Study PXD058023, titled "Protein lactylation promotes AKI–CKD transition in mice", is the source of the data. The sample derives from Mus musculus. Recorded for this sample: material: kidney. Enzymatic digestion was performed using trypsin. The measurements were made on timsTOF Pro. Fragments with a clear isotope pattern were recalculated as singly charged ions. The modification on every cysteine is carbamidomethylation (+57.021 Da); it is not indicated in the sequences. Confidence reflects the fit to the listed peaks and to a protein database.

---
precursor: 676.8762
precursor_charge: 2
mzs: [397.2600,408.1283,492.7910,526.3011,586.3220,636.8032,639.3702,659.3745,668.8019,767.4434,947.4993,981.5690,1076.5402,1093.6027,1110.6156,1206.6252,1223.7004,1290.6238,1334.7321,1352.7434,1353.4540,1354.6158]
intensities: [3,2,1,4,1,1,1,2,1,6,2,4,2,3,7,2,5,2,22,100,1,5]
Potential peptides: {"ELEK(hib)QIEHLK": "likely", "ELEDKVIELHK": "unlikely"}
The evidence is split between these peptides.
Peak annotations (first sequence): 397.2600 y3 | 526.3011 y4 | 639.3702 y5 | 767.4434 y6 | 981.5690 y7 | 1076.5402 b8-NH3 | 1093.6027 y8-NH3 | 1110.6156 y8 | 1206.6252 b9 | 1223.7004 y9 | 1352.7434 precursor